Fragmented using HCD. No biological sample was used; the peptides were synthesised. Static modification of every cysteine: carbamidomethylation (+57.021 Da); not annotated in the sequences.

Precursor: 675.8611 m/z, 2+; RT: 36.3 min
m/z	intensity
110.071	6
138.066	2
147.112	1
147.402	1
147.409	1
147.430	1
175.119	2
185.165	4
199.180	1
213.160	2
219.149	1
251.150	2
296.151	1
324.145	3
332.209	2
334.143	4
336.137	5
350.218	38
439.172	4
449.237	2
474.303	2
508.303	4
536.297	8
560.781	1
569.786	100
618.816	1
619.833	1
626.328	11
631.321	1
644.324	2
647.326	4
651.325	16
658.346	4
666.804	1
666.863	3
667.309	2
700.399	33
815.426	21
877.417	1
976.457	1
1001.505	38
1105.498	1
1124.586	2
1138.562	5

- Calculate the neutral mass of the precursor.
  By the relation M = (m/z − 1.00728) × 2, M is 1349.708 Da.

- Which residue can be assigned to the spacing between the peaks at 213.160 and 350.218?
  The peaks are 137.058 apart, matching histidine (H) with residue mass 137.059.

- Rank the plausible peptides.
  {"VLHWDPETVVR": "99%"}

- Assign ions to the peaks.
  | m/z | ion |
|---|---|
| 175.119 | y1 |
| 474.303 | y4 |
| 700.399 | y6 |
| 815.426 | y7 |
| 1001.505 | y8 |
| 1138.562 | y9 |
| 569.786 | y9(2+) |
| 626.328 | y10(2+) |
| 213.160 | b2 |
| 350.218 | b3 |
| 536.297 | b4 |
| 651.325 | b5 |
| 877.417 | b7 |
| 560.781 | y9-H2O(2+) |
| 332.209 | b3-H2O |
| 185.165 | a2 |
| 508.303 | a4 |
| 666.863 | p-H2O(2+) |
| 251.150 | int(LH) |
| 296.151 | int(HW-CO) |
| 324.145 | int(HW) |
| 439.172 | int(HWD) |
| 110.071 | imm(H) |

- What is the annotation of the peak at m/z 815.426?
  m/z 815.426 = y7; the last 7 residues (DPETVVR), charge 1+.

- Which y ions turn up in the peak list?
  y1, y4, y6, y7, y8, y9 and y10.

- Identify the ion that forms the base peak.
  m/z 569.786 is due to y9(2+), that is, the last 9 residues (HWDPETVVR), charge 2+.